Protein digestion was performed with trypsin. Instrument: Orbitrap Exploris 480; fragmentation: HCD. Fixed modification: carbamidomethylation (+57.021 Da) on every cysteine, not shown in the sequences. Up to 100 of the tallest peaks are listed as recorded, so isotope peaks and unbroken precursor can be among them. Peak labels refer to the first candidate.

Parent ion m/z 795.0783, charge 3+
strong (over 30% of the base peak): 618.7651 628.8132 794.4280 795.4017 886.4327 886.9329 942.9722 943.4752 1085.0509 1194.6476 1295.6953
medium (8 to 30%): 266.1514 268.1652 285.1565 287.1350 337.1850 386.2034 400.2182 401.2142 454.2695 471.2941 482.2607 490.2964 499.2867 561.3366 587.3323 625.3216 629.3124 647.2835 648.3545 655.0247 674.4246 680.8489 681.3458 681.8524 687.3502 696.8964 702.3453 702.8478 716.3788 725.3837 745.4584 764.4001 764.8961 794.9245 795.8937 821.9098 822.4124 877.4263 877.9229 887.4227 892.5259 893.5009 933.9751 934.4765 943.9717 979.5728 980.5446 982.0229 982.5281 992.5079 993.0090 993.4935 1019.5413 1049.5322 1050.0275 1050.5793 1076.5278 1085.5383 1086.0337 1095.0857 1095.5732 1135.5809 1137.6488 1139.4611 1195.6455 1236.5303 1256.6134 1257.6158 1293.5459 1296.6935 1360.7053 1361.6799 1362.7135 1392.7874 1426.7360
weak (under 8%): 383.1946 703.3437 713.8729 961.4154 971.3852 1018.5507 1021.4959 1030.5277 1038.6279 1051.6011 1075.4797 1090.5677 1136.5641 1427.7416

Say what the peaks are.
{"490.2964": "y5", "561.3366": "y6 +A", "674.4246": "y7 +L", "745.4584": "y8 +A", "892.5259": "y9 +F", "1194.6476": "y13", "1295.6953": "y14 +T", "648.3545": "y14++", "1426.7360": "y15 +M", "713.8729": "y15++", "764.4001": "y16++ +T", "821.9098": "y17++ +D", "886.4327": "y18++ +E", "942.9722": "y19++ +L", "992.5079": "y20++ +V", "1049.5322": "y21++ +N", "1085.0509": "y22++ +A", "1135.5809": "y23++ +T", "400.2182": "b4", "499.2867": "b5 +V", "877.4263": "y18-H2O++", "933.9751": "y19-H2O++", "1076.5278": "y22-NH3++", "268.1652": "b3-H2O", "383.1946": "b4-NH3", "482.2607": "b5-NH3", "471.2941": "a5", "285.1565": "ANV internal", "287.1350": "TAN internal", "386.2034": "TANV internal", "764.8961": "y16++ iso1", "822.4124": "y17++ iso1", "877.9229": "y18-H2O++ iso1", "886.9329": "y18++ iso1", "934.4765": "y19-H2O++ iso1", "943.4752": "y19++ iso1", "943.9717": "y19++ iso2", "993.0090": "y20++ iso1", "1050.0275": "y21++ iso1", "1195.6455": "y13 iso1", "1296.6935": "y14 iso1", "1427.7416": "y15 iso1"}

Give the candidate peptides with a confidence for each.
LTANVLEDTMTGSASFALAGTGKK
Posterior probability: 99%

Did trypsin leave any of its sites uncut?
Missed cleavages: 1; C-terminal to K23.

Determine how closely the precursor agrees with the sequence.
By calculation the m/z is 795.0773, which means an error of +1.3 ppm.

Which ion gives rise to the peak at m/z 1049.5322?
The signal at m/z 1049.5322 corresponds to y21++, namely the last 21 residues (NVLEDTMTGSASFALAGTGKK), charge 2+.

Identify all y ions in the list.
y5, y6, y7, y8, y9, y13, y14, y15, y16, y17, y18, y19, y20, y21, y22 and y23.